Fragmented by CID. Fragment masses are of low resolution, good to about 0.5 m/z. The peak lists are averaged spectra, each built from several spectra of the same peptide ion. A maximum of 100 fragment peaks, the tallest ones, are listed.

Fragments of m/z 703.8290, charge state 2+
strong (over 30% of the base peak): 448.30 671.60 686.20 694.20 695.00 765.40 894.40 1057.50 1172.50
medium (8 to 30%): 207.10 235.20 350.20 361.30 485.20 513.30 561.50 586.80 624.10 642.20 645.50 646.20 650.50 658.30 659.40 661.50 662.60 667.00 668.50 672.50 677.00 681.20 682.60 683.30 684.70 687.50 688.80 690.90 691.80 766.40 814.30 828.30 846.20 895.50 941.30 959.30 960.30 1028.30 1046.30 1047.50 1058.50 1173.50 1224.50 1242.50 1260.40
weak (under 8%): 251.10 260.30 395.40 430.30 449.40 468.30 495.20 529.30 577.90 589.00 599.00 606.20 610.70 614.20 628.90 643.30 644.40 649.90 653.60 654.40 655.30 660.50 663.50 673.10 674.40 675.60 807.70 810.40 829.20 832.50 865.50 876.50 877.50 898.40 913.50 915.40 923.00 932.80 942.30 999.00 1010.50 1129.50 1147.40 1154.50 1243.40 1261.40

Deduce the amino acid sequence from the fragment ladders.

The 2+ precursor ion, m/z 703.8290, has neutral mass 1405.643 Da.

y series, C-terminal end first, starting from the mass of water plus a proton (19.018):
y2 260.30: +241.28 = possibly K/Q + L/I (order not shown)
y3 361.30: +101.00 = T
y4 448.30: +87.00 = S
y? 765.40: +317.10 = possibly M + W (order not shown)
y? 894.40: +129.00 = E
y? 1057.50: +163.10 = Y
y? 1172.50: +115.00 = D
Between the last y ion and the whole peptide (MH+): 234.15 = a gap of unknown composition

b ions in order from the N-terminus, measured from a proton (1.007):
b? 235.20: +234.19 = a gap of unknown composition
b? 350.20: +115.00 = D
b? 513.30: +163.10 = Y
b? 642.20: +128.90 = E
b? 846.20: +204.00 = possibly C + T, or F + G, or G + M(+15.99) (order not shown)
b? 959.30: +113.10 = L/I
b? 1046.30: +87.00 = S
b? 1147.40: +101.10 = T
b? 1260.40: +113.00 = L/I
From the final b ion to the whole peptide (MH+ minus water): 128.24 = K/Q

Partial sequence: <gap 234.19>DYE<gap 204.00>LSTL(K/Q). Leu and Ile weigh the same, so both are written L.

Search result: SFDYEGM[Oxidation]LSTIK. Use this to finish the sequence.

- SF: calculated 234.100, observed 234.19
- GM[Oxidation]: calculated 204.057, observed 204.00
The whole peptide comes to 1405.644 Da, against 1405.643 measured.

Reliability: 99%
Labelled peaks:
ion	m/z
y2	260.30
y3	361.30
y4	448.30
y7	765.40
y8	894.40
y9	1057.50
y9²⁺	529.30
y10	1172.50
y10²⁺	586.80
b2	235.20
b3	350.20
b4	513.30
b5	642.20
b7	846.20
b8	959.30
b9	1046.30
b10	1147.40
b11	1260.40
y4-H2O	430.30
y8-H2O	876.50
y10-H2O	1154.50
b4-H2O	495.20
b6-H2O	681.20
b7-H2O	828.30
b8-H2O	941.30
b9-H2O	1028.30
b10-H2O	1129.50
b11-H2O	1242.50
a2	207.10
a4	485.20
a5	614.20
precursor-H2O²⁺	695.00
y4 iso1	449.40
b5 iso1	643.30
y7 iso1	766.40
b7-H2O iso1	829.20
y8 iso1	895.50
b8-H2O iso1	942.30
b8 iso1	960.30
b9 iso1	1047.50
y9 iso1	1058.50
y10 iso1	1173.50
b11-H2O iso1	1243.40
b11 iso1	1261.40